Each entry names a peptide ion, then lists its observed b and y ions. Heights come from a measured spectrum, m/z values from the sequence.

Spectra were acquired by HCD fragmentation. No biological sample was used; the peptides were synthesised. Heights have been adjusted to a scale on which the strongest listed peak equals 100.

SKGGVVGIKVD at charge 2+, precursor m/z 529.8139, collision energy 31
843.493/100 y9,
216.134/68 b2,
361.208/53 y3,
698.420/53 b8,
463.295/49 b10++,
233.113/36 y2,
630.382/32 y6,
531.314/31 y5,
826.515/27 b9,
486.298/23 y10++,
528.314/22 b6,
429.246/20 b5,
786.472/14 y8,
585.336/11 b7,
474.292/7 y4,
729.451/6 y7,
273.156/5 b3,
330.177/5 b4,
413.761/3 b9++

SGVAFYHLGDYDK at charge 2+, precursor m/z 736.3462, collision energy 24
614.785/100 y10++,
1010.458/74 y8,
244.129/67 b3,
847.394/64 y7,
1157.526/55 y9,
315.166/45 b4,
597.251/44 y5,
1228.563/42 y10,
710.336/40 y6,
425.203/37 y3,
664.320/32 y11++,
579.267/29 y9++,
1047.489/28 b10,
147.113/24 y1,
462.235/24 b5,
875.441/23 b8,
762.357/22 b7,
1325.580/21 b12,
262.140/16 y2,
692.830/15 y12++,
625.298/12 b6,
1210.553/11 b11,
505.733/7 y8++,
540.230/7 y4,
932.462/5 b9,
424.201/4 y7++,
145.061/3 b2,
605.780/3 b11++,
1327.632/2 y11,
663.293/1 b12++

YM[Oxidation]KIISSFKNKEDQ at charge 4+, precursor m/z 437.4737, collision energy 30
147.076/100 y1,
541.759/71 y9++,
552.285/32 b4,
534.273/23 b13+++,
633.284/23 y5,
598.301/21 y10++,
498.243/20 y8++,
528.608/20 y13+++,
519.241/19 y4,
311.106/17 b2,
439.201/17 b3,
761.379/14 y6,
454.727/13 y7++,
654.843/13 y11++,
262.103/11 y2,
420.220/7 b7++,
381.193/6 y6++,
752.401/6 b6,
479.596/5 y12+++,
665.369/4 b5,
276.646/3 b4++,
743.392/3 b12++,
1082.511/3 y9,
333.188/2 b5++

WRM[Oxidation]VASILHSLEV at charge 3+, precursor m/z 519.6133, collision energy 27
720.377/100 b12++,
118.086/37 y1,
599.313/28 b10++,
655.856/18 b11++,
555.797/14 b9++,
897.504/13 y8,
295.149/12 b4++,
330.668/10 b5++,
697.388/9 y6,
589.292/8 b4,
660.329/7 b5,
973.529/7 b8,
747.361/6 b6,
247.129/4 y2,
810.472/4 y7,
374.184/3 b6++,
490.223/3 b3,
860.445/3 b7

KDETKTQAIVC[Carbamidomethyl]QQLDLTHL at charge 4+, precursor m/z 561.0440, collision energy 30
557.809/100 b10++,
598.320/92 y5,
711.404/62 y6,
508.275/45 b9++,
269.161/43 y2,
637.824/39 b11++,
370.208/27 y3,
132.102/26 y1,
483.293/20 y4,
701.853/20 b12++,
765.883/17 b13++,
451.733/16 b8++,
822.425/15 b14++,
468.238/10 b12+++,
425.552/9 b11+++,
602.314/8 b5,
839.462/8 y7,
1015.542/8 b9,
703.362/7 b6,
474.219/6 b4,
1114.610/6 b10,
510.924/5 b13+++,
242.150/4 y4++,
373.172/4 b3,
416.214/4 b7++,
902.458/4 b8,
244.129/3 b2,
356.205/3 y6++,
372.208/3 b10+++,
548.619/3 b14+++,
831.421/3 b7

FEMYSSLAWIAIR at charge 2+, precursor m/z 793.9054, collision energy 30
277.118/100 b2,
1016.589/81 y9,
729.441/44 y6,
1179.652/41 y10,
929.557/36 y8,
1310.693/31 y11,
658.404/28 y5,
408.159/21 b3,
175.119/18 y1,
842.525/17 y7,
359.240/16 y3,
472.324/11 y4,
288.203/4 y2

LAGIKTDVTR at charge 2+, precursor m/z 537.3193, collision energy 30
480.777/100 y9++,
719.405/91 y6,
445.259/80 y8++,
591.310/66 y5,
242.150/49 b3,
889.510/44 y8,
375.235/27 y3,
185.128/24 b2,
360.206/21 y6++,
175.119/14 y1,
490.262/13 y4,
699.404/11 b7,
355.234/10 b4,
960.547/10 y9,
276.167/6 y2,
416.748/6 y7++,
798.472/3 b8

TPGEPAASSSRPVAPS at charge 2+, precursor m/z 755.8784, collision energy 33
1126.585/100 y12,
385.172/52 b4,
256.129/32 b3,
203.103/28 y2,
887.458/20 y9,
958.495/20 y10,
199.108/19 b2,
563.796/14 y12++,
1029.532/12 y11,
1312.649/12 y14,
705.355/9 y15++,
800.426/8 y8,
274.140/5 y3,
713.394/4 y7,
470.261/3 y5,
1255.628/3 y13,
1308.654/3 b14,
553.262/2 b6,
626.362/2 y6,
654.831/2 b14++,
1237.617/2 b13,
619.312/1 b13++,
624.299/1 b7

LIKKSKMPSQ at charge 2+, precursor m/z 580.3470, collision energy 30
467.263/100 y8++,
331.161/38 y3,
805.424/38 y7,
933.519/32 y8,
677.329/29 y6,
147.076/24 y1,
829.533/21 b7,
523.805/18 y9++,
227.175/15 b2,
234.108/12 y2,
462.202/9 y4,
463.796/6 b8++,
483.365/6 b4,
507.312/6 b9++,
590.297/6 y5

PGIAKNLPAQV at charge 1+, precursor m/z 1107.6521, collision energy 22
694.425/100 b7,
990.573/23 b10,
467.298/14 b5,
862.515/6 b9,
414.235/5 y4,
581.341/5 b6,
840.494/5 y8,
769.457/4 y7,
791.477/4 b8,
527.319/3 y5,
641.362/3 y6,
953.578/3 y9

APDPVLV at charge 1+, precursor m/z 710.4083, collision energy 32
480.245/100 b5,
427.292/85 y4,
284.124/60 b3,
593.329/55 b6,
231.170/33 y2,
381.177/32 b4,
169.097/21 b2,
639.371/13 y6,
330.239/5 y3,
542.318/4 y5

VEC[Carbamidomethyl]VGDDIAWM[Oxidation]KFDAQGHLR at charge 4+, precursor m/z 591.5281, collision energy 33
229.118/100 b2,
738.364/88 y12++,
943.474/84 y8,
938.444/79 y16++,
681.379/68 y6,
796.406/68 y7,
389.149/62 b3,
482.283/62 y4,
702.846/62 y11++,
1071.569/45 y9,
609.806/41 y10++,
175.119/32 y1,
536.288/32 y9++,
288.203/21 y2,
794.906/21 y13++,
852.420/18 y14++,
341.193/14 y6++,
775.293/14 b7,
425.262/12 y3,
1218.605/12 y10,
909.933/11 y15++,
987.978/11 y17++,
492.579/9 y12+++,
625.965/9 y16+++,
241.645/7 y4++,
468.900/7 y11+++,
488.217/7 b4,
530.273/5 y13+++,
213.135/4 y3++,
606.958/4 y15+++,
1404.684/4 y11,
568.616/2 y14+++,
1475.721/2 y12

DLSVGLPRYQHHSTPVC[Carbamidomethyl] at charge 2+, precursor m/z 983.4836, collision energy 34
375.170/100 y3,
179.048/63 y1,
1266.659/47 b11,
745.879/35 b13++,
702.363/34 b12++,
316.150/27 b3,
476.217/27 y4,
796.402/27 b14++,
700.308/24 y6,
229.118/23 b2,
278.117/21 y2,
472.240/18 b5,
1129.600/17 b10,
894.463/14 b16++,
633.833/10 b11++,
925.970/10 y16++,
1403.718/10 b12,
1381.643/7 y11,
691.325/6 y11++,
837.367/6 y7,
776.378/5 y13++,
869.428/5 y15++,
844.929/4 b15++,
585.324/3 b6,
825.912/3 y14++,
1001.541/3 b9,
563.249/2 y5,
747.867/2 y12++